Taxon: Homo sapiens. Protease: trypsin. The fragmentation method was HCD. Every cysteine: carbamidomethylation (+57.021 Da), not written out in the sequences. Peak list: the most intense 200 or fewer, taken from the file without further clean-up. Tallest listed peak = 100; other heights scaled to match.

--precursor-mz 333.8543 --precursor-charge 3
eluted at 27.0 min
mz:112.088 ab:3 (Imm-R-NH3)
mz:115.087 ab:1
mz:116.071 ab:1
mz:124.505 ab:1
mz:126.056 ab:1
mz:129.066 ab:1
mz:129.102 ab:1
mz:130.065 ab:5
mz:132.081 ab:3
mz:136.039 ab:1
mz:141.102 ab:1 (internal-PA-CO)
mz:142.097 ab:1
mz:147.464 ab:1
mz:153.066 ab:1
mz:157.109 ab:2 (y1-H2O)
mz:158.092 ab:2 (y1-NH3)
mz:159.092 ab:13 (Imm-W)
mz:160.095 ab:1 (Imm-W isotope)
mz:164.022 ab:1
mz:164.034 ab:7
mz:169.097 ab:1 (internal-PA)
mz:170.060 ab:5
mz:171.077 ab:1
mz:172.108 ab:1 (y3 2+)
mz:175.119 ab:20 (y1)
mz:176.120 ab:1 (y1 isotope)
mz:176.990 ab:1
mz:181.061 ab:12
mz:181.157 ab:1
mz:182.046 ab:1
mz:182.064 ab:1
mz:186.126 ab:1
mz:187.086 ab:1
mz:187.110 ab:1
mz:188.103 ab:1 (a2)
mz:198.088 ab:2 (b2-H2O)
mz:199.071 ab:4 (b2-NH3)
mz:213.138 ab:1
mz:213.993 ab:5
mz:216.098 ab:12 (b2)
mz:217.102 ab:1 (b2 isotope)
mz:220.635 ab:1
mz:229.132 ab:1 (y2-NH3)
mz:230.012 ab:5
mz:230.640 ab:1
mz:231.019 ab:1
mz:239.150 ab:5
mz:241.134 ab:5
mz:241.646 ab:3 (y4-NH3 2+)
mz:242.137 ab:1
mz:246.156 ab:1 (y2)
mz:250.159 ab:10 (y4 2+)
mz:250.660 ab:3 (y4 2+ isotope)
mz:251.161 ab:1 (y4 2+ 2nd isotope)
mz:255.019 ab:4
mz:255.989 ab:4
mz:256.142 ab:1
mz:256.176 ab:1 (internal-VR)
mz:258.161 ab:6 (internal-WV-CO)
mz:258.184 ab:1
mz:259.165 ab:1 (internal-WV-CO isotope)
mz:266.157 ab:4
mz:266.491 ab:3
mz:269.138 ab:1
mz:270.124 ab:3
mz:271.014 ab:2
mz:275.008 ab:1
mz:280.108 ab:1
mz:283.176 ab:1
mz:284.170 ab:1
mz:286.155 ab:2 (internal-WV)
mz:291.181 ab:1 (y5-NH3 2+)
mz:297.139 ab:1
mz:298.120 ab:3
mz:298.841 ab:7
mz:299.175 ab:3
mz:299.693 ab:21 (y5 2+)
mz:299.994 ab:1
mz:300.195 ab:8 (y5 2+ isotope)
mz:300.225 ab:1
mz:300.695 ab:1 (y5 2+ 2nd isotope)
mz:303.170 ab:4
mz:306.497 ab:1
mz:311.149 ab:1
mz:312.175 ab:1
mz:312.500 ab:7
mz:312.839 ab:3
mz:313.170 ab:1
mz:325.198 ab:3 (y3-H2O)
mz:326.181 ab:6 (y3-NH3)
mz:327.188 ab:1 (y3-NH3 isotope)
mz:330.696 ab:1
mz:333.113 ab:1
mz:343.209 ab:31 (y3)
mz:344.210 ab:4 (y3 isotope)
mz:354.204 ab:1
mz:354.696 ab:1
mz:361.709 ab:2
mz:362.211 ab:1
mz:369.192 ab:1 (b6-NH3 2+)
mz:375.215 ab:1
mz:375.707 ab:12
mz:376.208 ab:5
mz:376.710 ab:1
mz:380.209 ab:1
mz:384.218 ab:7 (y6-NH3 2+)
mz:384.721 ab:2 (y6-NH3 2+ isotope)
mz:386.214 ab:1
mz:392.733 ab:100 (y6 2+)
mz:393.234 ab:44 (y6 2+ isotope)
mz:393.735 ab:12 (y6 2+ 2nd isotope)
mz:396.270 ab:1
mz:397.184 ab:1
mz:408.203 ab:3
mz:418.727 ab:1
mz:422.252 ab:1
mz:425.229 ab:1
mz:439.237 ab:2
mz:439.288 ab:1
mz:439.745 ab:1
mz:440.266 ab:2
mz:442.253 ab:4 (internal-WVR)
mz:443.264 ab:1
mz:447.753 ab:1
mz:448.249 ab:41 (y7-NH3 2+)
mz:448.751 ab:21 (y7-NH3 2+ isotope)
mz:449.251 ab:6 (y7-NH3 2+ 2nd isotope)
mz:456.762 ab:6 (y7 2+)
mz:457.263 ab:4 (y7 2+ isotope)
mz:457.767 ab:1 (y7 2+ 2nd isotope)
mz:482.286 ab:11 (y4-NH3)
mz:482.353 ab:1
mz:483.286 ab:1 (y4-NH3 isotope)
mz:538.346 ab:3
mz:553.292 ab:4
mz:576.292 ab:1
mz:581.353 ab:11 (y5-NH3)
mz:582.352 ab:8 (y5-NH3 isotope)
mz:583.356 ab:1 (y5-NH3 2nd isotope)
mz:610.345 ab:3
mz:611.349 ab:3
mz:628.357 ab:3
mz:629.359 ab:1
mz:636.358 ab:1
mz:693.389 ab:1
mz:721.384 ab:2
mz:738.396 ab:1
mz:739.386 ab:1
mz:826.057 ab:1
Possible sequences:
1) SQWVRPAR: 0.99
Modifications: none | Theoretical neutral mass: 998.5410 Da | Share of listed intensity explained: 70% | From protein: Protein FAM83A (FAM83A, Q86UY5) | Location: 19-26 | Taxon: Homo sapiens | Precursor neutral mass: 998.541 Da